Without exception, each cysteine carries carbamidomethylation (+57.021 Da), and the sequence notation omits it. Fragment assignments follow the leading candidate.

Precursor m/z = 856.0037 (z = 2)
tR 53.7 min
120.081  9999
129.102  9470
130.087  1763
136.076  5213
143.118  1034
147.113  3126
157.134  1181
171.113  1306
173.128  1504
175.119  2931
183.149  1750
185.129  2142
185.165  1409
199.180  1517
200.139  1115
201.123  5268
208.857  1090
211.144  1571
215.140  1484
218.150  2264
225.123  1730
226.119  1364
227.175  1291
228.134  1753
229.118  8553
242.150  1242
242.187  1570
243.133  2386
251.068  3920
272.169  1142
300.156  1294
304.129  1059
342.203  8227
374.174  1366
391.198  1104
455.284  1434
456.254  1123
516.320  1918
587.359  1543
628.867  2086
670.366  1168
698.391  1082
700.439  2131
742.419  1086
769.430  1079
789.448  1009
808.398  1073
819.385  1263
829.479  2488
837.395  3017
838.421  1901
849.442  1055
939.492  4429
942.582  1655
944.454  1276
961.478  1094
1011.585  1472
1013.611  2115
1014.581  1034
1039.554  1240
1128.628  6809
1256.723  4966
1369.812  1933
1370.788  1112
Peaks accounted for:
147.11	y1 +K
218.15	y2 +A
516.32	y5 +GQI
587.36	y6 +A
700.44	y7 +L
829.48	y8 +E
1013.61	y10 +AL
1128.63	y11 +D
1256.72	y12 +K
628.87	y12++
1369.81	y13 +L
229.12	b2 +DI
342.20	b3 +L
455.28	b4 +L
1011.59	b9
129.10	y1-H2O
130.09	y1-NH3
200.14	y2-H2O
201.12	a2
242.15	LAG internal
300.16	DAL internal
Leading candidate: DILLKDALELAGQIAK (99%)
Mods: none | Bonds covered: 11 of 15 | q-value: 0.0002

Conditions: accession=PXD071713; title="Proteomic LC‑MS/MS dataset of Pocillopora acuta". The sample was obtained from Pocillopora acuta. The study asks which coral proteins change at the onset of metamorphosis, from swimming planula to the metamorphosis-committed settler (stage 4). Pools of larvae from distinct brooding Pocillopora acuta parent colonies were sampled at both stages to consider maternal carry-over effects. Experimental condition: material: whole larvae (pool of 10); time: planula larva. Digestion of the proteins employed trypsin. Mass spectrometer: Q Exactive HF. Fragmentation method: HCD.